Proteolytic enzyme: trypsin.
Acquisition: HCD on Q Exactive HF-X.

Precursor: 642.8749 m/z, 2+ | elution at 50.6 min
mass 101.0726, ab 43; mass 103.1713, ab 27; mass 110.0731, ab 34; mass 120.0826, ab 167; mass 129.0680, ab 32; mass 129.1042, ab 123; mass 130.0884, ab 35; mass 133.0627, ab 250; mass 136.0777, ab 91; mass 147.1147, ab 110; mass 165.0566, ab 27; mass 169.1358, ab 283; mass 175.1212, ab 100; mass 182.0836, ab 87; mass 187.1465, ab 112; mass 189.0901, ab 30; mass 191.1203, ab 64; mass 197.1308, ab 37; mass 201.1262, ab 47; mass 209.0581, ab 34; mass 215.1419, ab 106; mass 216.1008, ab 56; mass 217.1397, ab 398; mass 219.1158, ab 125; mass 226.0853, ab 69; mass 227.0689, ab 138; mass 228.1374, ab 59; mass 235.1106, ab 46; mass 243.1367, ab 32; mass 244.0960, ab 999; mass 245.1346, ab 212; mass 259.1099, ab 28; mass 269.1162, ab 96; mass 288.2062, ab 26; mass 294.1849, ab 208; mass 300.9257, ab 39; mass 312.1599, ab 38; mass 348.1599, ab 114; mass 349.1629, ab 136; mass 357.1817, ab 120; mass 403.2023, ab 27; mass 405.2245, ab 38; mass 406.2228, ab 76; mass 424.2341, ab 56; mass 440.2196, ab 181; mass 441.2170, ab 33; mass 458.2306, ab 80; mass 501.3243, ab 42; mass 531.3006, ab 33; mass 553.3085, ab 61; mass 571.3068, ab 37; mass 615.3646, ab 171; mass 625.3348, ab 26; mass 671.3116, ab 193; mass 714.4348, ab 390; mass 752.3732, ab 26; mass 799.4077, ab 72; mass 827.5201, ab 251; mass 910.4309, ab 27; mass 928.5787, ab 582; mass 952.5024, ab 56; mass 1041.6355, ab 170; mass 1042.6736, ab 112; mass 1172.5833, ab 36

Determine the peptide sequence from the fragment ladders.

Precursor record: m/z 642.8749 | charge 2+ | neutral mass 1283.735 Da.

y series, read from the C-terminus, beginning at water plus a proton (19.018):
y1 175.1212: +156.1034 = R
y2 288.2062: +113.0850 = L/I
y4 501.3243: +213.1181 = perhaps G + R, or N + V (order unknown)
y5 615.3646: +114.0403 = N
y6 714.4348: +99.0702 = V
y7 827.5201: +113.0853 = L/I
Intact peptide (MH+) less the final y ion: 457.22 = residues not identified by this step

b series from the N-terminal end, starting value H+ (1.007):
b2 244.0960: +243.0887 = perhaps D + Q, or E + N, or G + W (order unknown)
b3 357.1817: +113.0857 = L/I
b4 458.2306: +101.0489 = T

Reading, N- to C-terminus: (243.0887 Da)LTLVN(213.1181 Da)LR (unresolved stretches are given as masses). L stands for leucine or isoleucine, which have the same mass.

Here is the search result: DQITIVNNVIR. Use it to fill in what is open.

Gap 243.0887 -> DQ (243.086)
Gap 213.1181 -> NV (213.111)
Total: 1283.720 Da calculated, 1283.735 Da from the precursor.

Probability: 99%
Fragment annotation: {"b2": 244.10, "y6": 714.43, "y7": 827.52, "b4-H2O": 440.22, "y5": 615.36, "b2-NH3": 227.07, "b3": 357.18, "y1": 175.12, "b4": 458.23, "b2-H2O": 226.09, "b5-H2O": 553.31, "a2": 216.10, "Q immonium": 101.07, "y4": 501.32, "y2": 288.21}